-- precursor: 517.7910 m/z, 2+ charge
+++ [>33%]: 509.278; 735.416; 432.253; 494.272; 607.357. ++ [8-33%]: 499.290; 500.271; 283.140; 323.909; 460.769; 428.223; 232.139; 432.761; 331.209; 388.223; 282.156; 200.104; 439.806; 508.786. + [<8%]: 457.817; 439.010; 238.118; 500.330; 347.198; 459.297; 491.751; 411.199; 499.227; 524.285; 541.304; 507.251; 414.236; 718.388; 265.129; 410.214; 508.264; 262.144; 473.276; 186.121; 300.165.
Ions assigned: 232.139 = y(2)+ | 282.156 = b(3)-H2O+ | 283.140 = b(3)-NH3+ | 300.165 = b(3)+ | 331.209 = y(3)+ | 410.214 = b(4)-H2O+ | 411.199 = b(4)-NH3+ | 428.223 = b(4)+ | 432.253 = y(7)++ | 460.769 = y(8)++ | 494.272 = y(4)+ | 508.786 = parent-H2O++ | 509.278 = parent-NH3++ | 524.285 = b(5)-NH3+ | 541.304 = b(5)+ | 607.357 = y(5)+ | 718.388 = y(6)-NH3+ | 735.416 = y(6)+
Call: NGKQIYVGR - confident
PTMs: none
Molecular formula: C45H75N15O13
Monoisotopic mass: 1033.5669 Da
Intensity explained: 69%
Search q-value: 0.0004
Precursor neutral mass: 1033.567 Da

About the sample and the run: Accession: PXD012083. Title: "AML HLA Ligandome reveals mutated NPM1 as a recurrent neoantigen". Organism of origin: Homo sapiens. Cell lysis, HLA class I capture with W6/32 or HLA-DR capture with L243 on Protein A Sepharose, acetic acid elution, MWCO filtration, C18 StageTip desalting; nanoLC-MS/MS on in-house C18 columns, Orbitrap Elite (patients) or Fusion Lumos (cell lines). Sample conditions: material: peripheral blood mononuclear cells; clinical group: acute myeloid leukemia; extract: HLA-bound peptides (immunoprecipitation). The peptides were analyzed without enzymatic digestion. Spectra were acquired by CID fragmentation.